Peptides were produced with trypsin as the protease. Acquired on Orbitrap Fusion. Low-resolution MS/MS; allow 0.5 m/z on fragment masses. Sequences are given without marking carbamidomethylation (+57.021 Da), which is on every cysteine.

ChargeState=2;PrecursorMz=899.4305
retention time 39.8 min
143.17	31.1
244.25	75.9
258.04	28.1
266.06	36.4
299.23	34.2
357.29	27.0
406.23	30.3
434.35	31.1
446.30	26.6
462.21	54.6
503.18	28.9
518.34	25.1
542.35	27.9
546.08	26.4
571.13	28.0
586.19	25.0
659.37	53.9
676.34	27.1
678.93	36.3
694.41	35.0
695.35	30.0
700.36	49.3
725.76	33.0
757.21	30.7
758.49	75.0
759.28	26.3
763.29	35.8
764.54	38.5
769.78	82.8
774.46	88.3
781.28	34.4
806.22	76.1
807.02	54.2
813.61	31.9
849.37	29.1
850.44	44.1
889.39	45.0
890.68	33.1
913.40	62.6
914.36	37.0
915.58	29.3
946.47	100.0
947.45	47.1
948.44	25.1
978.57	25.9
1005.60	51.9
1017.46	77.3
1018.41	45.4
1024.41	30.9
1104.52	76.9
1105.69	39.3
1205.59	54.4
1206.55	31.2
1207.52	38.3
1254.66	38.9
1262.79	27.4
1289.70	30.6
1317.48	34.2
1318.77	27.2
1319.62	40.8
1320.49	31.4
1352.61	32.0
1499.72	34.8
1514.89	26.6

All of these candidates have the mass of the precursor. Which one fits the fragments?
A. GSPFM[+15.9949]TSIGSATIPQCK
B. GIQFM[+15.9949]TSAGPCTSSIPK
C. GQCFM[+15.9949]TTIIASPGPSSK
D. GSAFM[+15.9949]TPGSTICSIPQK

Answer B: GIQFM[+15.9949]TSAGPCTSSIPK. Matched ions (b and y): 1 for A, 14 for B, 2 for C and 2 for D.

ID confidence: firm
Fragment matches: [(244.25, "y2"), (357.29, "y3"), (889.39, "y8"), (946.47, "y9"), (1017.46, "y10"), (1104.52, "y11"), (1205.59, "y12"), (1352.61, "y13"), (1499.72, "y14"), (299.23, "b3"), (446.30, "b4"), (694.41, "b6"), (781.28, "b7"), (676.34, "b6-H2O"), (763.29, "b7-H2O"), (143.17, "a2"), (890.68, "precursor-H2O 2+"), (947.45, "y9 isotope"), (1018.41, "y10 isotope"), (1105.69, "y11 isotope"), (1206.55, "y12 isotope")]